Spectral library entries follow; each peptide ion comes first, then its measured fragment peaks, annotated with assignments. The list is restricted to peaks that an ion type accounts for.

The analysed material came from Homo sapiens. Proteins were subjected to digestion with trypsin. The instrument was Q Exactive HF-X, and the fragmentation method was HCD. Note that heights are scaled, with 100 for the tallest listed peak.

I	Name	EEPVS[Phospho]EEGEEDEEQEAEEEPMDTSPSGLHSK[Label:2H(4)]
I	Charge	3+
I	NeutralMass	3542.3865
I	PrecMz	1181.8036
mz[201.087]=7 "internal EA"
mz[231.098]=10 "a2"
mz[238.169]=5 "y2"
mz[241.082]=14 "b2-18"
mz[258.108]=8 "internal EQ"
mz[259.092]=21 "b2"
mz[330.130]=7 "internal EAE"
mz[338.134]=6 "b3-18"
mz[344.127]=10 "internal PMD"
mz[375.229]=9 "y3"
mz[524.235]=11 "b5-98"
mz[545.334]=5 "y5"
mz[621.806]=6 "y12-18^2+"
mz[622.209]=6 "b5"
mz[630.813]=39 "y12^2+"
mz[686.332]=7 "y13-18^2+"
mz[729.419]=32 "y7"
mz[782.316]=4 "b7-98"
mz[816.453]=17 "y8"
mz[839.344]=9 "b8-98"
mz[917.498]=23 "y9"
mz[968.380]=5 "b9-98"
mz[1032.526]=22 "y10"
mz[1097.424]=4 "b10-98"
mz[1212.453]=11 "b11-98"
mz[1242.608]=7 "y12-18"
mz[1260.620]=100 "y12"
mz[1332.562]=7 "y24^2+"
mz[1333.055]=14 "y24^2+ M+1"
mz[1389.659]=16 "y13"
mz[1470.549]=8 "b13-98"
mz[1496.108]=5 "y27-98^2+"
mz[1496.607]=10 "y27-98^2+ M+1"
mz[1518.708]=13 "y14"
mz[1594.168]=5 "y29-98^2+"
mz[1647.744]=10 "y15"
mz[1718.780]=7 "y16"
//
Probability correct: 0.99

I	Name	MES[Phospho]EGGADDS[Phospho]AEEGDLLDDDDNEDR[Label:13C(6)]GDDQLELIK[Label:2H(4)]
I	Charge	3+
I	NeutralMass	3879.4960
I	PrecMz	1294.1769
mz[233.096]=23 "a2"
mz[261.090]=41 "b2"
mz[264.222]=33 "y2"
mz[330.112]=25 "b3-98"
mz[377.307]=29 "y3"
mz[459.154]=37 "b4-98"
mz[506.350]=17 "y4"
mz[516.178]=23 "b5-98"
mz[573.195]=20 "b6-98"
mz[598.851]=24 "y10^2+"
mz[644.233]=41 "b7-98"
mz[747.492]=40 "y6"
mz[759.269]=23 "b8-98"
mz[777.904]=39 "y13^2+"
mz[835.419]=23 "y14^2+"
mz[862.521]=32 "y7"
mz[892.921]=42 "y15^2+"
mz[950.450]=73 "y16^2+"
mz[1007.960]=100 "y17^2+"
mz[1064.506]=65 "y18^2+"
mz[1121.061]=64 "y19^2+"
mz[1178.559]=19 "y20^2+"
mz[1207.073]=76 "y21^2+"
mz[1241.364]=21 "b12-98"
mz[1263.085]=34 "y22-17^2+"
mz[1271.602]=68 "y22^2+"
mz[1327.106]=18 "y23-18^2+"
mz[1327.590]=30 "y23-17^2+"
mz[1336.106]=34 "y23^2+"
mz[1371.637]=34 "y24^2+"
mz[1406.132]=22 "y25-98^2+"
mz[1455.126]=21 "y25^2+"
mz[1463.655]=30 "y26-98^2+"
mz[1512.651]=21 "y26^2+"
mz[1521.164]=38 "y27-98^2+"
mz[1585.192]=28 "y29-98^2+"
mz[1613.704]=29 "y30-98^2+"
//
Probability correct: 0.99